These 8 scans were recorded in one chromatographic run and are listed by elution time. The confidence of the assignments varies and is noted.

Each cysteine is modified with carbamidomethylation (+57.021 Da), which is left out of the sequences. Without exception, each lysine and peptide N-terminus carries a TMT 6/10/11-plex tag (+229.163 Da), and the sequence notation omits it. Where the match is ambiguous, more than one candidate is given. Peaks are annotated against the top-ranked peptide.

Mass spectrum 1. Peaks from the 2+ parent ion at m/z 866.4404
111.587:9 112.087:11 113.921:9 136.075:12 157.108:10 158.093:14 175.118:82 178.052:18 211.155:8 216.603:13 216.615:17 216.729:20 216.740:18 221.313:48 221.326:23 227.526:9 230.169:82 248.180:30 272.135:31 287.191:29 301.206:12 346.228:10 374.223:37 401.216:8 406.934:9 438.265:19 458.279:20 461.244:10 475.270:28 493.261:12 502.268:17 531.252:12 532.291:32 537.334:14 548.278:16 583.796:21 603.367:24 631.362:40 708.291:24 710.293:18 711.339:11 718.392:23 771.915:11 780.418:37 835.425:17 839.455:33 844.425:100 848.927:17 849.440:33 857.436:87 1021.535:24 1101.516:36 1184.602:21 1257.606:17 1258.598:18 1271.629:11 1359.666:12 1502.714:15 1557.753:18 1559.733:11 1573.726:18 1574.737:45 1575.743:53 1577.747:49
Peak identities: [(112.087, "immonium R-NH3"), (136.075, "immonium Y"), (157.108, "y1-H2O"), (158.093, "y1-NH3"), (175.118, "y1"), (230.169, "tag ion"), (272.135, "y2-NH3"), (287.191, "b1"), (346.228, "a2"), (374.223, "b2"), (461.244, "y4"), (475.270, "b3"), (531.252, "y5-NH3"), (532.291, "b4"), (548.278, "y5"), (603.367, "a5"), (631.362, "b5"), (711.339, "y6"), (718.392, "b6"), (857.436, "p-H2O^2+"), (1021.535, "b9"), (1101.516, "y10"), (1184.602, "b10"), (1257.606, "y12"), (1258.598, "y12 isotope"), (1271.629, "b11"), (1557.753, "b14")]
Ranking: {"GSTGVSTTTYSTANR": "near certain"}
PTMs: only the fixed ones
Calculated monoisotopic mass: 1730.8638 Da

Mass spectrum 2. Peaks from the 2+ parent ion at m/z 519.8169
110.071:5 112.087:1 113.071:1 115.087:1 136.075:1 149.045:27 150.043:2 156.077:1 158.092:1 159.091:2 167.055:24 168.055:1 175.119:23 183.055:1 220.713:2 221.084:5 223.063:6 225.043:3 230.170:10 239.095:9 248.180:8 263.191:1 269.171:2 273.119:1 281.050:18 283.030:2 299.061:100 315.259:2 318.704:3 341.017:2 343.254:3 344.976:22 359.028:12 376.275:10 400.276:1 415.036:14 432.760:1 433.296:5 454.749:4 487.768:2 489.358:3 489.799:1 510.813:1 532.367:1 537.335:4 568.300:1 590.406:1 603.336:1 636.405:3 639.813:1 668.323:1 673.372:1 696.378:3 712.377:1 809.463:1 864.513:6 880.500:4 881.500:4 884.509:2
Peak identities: [(110.071, "immonium H"), (112.087, "immonium R-NH3"), (158.092, "y1-NH3"), (175.119, "y1"), (230.170, "tag ion"), (273.119, "y2-NH3"), (315.259, "a1"), (318.704, "b4^2+"), (343.254, "b1"), (400.276, "b2"), (432.760, "b6^2+"), (510.813, "p-H2O^2+"), (537.335, "b3"), (636.405, "b4"), (696.378, "y6"), (864.513, "b6")]
Ranking: {"IGHVLDR": "near certain"}
PTMs: only the fixed ones
Calculated monoisotopic mass: 1037.6185 Da
Protein's organism: Oceanidesulfovibrio marinus

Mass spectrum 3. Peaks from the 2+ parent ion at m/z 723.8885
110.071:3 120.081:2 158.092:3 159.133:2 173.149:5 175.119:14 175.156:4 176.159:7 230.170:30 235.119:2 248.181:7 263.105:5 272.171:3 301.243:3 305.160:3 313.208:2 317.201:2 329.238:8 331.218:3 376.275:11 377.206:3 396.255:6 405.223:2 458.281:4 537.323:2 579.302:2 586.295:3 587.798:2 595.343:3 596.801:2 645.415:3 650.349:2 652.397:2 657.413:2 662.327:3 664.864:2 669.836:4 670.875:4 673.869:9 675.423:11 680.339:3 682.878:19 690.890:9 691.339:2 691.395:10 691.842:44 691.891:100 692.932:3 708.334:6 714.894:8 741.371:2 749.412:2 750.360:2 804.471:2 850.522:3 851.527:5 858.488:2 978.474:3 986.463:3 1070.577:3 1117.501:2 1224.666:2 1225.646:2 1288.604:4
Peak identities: [(110.071, "immonium H"), (120.081, "immonium F"), (158.092, "y1-NH3"), (175.119, "y1"), (230.170, "tag ion"), (305.160, "y2-NH3"), (377.206, "b1"), (650.349, "b4-CH4SO"), (691.891, "p-CH4SO^2+"), (714.894, "p-H2O^2+"), (749.412, "b5-CH4SO"), (804.471, "y7"), (1070.577, "y9")]
Ranking: {"M[Oxidation]HEAVIQAFR": "very likely"}
PTMs: oxidation on M1
Calculated monoisotopic mass: 1445.7652 Da

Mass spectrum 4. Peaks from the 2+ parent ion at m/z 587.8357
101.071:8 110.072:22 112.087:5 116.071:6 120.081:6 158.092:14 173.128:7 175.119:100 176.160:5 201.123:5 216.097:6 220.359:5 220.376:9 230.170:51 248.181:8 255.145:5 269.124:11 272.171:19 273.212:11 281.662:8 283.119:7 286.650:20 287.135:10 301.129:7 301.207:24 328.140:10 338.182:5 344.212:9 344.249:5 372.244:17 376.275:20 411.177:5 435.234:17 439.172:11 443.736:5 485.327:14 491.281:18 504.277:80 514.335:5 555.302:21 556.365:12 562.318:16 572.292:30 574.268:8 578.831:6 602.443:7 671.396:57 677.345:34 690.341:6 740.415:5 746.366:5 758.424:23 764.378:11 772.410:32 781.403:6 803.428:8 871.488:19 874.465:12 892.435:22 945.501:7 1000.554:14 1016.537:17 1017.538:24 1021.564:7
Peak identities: [(112.087, "immonium R-NH3"), (158.092, "y1-NH3"), (173.128, "internal SL-CO"), (175.119, "y1"), (201.123, "internal SL"), (230.170, "tag ion"), (273.212, "a1"), (287.135, "y2-NH3"), (301.207, "b1"), (344.249, "a2"), (372.244, "b2"), (485.327, "b3"), (504.277, "y4"), (556.365, "b4"), (578.831, "p-H2O^2+"), (671.396, "b5"), (690.341, "y6"), (740.415, "b6-H2O"), (758.424, "b6"), (803.428, "y7"), (874.465, "y8"), (1000.554, "b8")]
Ranking: {"AALADSLER": "near certain"}
PTMs: only the fixed ones
Calculated monoisotopic mass: 1173.6556 Da
Protein's organism: Oceanidesulfovibrio marinus
Looks chimeric with: NFADSQVTVHYPR [z=3] - y2 272.171, y3 435.234, b2 491.281, b3 562.318, y4 572.292, b4 677.345, b5 764.378, y6 772.410, b6 892.435

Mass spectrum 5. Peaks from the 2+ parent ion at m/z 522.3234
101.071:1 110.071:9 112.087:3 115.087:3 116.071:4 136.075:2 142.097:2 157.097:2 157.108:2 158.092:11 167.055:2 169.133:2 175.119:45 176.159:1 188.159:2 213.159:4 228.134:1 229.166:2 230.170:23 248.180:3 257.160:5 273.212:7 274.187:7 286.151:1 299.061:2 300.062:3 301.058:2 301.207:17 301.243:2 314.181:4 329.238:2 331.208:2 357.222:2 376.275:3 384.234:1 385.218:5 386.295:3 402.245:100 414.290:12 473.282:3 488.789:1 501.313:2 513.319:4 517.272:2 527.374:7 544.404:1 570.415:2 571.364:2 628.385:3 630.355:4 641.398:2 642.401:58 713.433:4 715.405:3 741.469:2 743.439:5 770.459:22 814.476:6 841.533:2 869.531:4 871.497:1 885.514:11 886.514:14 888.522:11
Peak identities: [(112.087, "immonium R-NH3"), (157.097, "internal GV"), (157.108, "y1-H2O"), (158.092, "y1-NH3"), (175.119, "y1"), (228.134, "internal AGV"), (230.170, "tag ion"), (257.160, "y2-NH3"), (273.212, "a1"), (274.187, "y2"), (301.207, "b1"), (314.181, "y3-NH3"), (331.208, "y3"), (384.234, "y4-H2O"), (385.218, "y4-NH3"), (386.295, "a2"), (402.245, "y4"), (414.290, "b2"), (513.319, "p-H2O^2+"), (517.272, "y5"), (527.374, "b3"), (630.355, "y6"), (642.401, "b4"), (713.433, "b5"), (743.439, "y7"), (770.459, "b6"), (841.533, "a7"), (869.531, "b7")]
Ranking: {"AILDAGVR": "near certain"}
PTMs: only the fixed ones
Calculated monoisotopic mass: 1042.6338 Da
Protein's organism: Oceanidesulfovibrio marinus

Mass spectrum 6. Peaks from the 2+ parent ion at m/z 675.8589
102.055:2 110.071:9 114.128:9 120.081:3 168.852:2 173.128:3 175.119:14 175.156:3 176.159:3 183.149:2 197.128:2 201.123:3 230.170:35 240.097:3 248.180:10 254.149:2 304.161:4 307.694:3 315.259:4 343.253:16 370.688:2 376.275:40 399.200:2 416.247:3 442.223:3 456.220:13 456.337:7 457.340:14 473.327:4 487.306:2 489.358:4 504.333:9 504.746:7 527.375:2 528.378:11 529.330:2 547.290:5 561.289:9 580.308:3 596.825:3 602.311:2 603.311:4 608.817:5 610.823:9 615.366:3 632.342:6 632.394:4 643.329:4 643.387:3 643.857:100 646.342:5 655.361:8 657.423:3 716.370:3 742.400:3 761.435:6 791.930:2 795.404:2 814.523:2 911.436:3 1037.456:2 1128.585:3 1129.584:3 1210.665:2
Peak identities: [(175.119, "y1"), (230.170, "tag ion"), (632.342, "y5"), (643.857, "p-CH4SO^2+"), (655.361, "b4-CH4SO")]
Ranking: {"M[Oxidation]LNDMNVLR": "likely", "MLNDM[Oxidation]NVLR": "long shot"}
These differ only in where the modification sits.
Protein's organism: Oceanidesulfovibrio marinus

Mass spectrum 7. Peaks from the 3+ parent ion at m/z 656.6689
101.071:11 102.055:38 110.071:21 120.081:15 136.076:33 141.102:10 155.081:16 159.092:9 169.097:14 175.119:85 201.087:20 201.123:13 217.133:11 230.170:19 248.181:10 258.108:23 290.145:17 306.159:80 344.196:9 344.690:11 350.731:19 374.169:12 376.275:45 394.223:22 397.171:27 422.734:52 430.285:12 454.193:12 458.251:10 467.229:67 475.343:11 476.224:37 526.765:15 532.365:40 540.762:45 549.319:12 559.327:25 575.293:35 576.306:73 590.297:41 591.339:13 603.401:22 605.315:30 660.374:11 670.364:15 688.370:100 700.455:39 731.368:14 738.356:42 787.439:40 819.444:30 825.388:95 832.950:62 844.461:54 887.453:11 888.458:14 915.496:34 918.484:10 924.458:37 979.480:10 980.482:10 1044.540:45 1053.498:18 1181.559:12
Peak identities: [(102.055, "immonium E"), (136.076, "immonium Y"), (159.092, "immonium W"), (175.119, "y1"), (201.087, "internal AE"), (230.170, "tag ion"), (258.108, "internal GAE"), (290.145, "y2"), (430.285, "b2"), (476.224, "y3"), (559.327, "b3"), (575.293, "y4"), (660.374, "a4"), (670.364, "b4-H2O"), (688.370, "b4"), (738.356, "y5"), (787.439, "b5"), (825.388, "y6"), (844.461, "b6"), (915.496, "b7"), (924.458, "y7"), (1044.540, "b8"), (1053.498, "y8"), (1181.559, "y10")]
Ranking: {"TVEEVGAEVSYVWDR": "near certain"}
PTMs: only the fixed ones
Calculated monoisotopic mass: 1966.9839 Da
Protein's organism: Oceanidesulfovibrio marinus

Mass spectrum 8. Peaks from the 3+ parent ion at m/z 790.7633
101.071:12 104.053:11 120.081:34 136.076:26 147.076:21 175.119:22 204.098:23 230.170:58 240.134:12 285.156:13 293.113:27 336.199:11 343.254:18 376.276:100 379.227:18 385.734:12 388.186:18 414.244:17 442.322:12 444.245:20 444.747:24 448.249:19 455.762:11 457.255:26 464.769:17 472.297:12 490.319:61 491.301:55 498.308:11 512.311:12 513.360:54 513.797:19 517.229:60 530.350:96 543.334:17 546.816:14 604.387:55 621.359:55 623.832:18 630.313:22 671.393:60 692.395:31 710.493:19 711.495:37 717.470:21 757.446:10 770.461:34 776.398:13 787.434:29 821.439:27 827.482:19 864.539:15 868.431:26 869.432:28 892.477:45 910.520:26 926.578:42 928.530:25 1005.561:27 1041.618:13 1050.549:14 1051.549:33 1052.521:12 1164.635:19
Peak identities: [(104.053, "immonium M"), (120.081, "immonium F"), (230.170, "tag ion"), (376.276, "y1"), (442.322, "b2"), (491.301, "y2"), (513.360, "b3"), (604.387, "y3"), (717.470, "y4"), (757.446, "b5"), (864.539, "y5")]
Ranking: {"VLAPM[Oxidation]SSIDSMEFLLDK": "near certain"}
PTMs: oxidation on M5
Calculated monoisotopic mass: 2369.2628 Da
Protein's organism: Oceanidesulfovibrio marinus

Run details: Sample organism: Oceanidesulfovibrio marinus. Recorded for this sample: run type: fraction series; strain: CS1; material: cells. The digest was prepared with trypsin. Setup: Q Exactive Plus, HCD.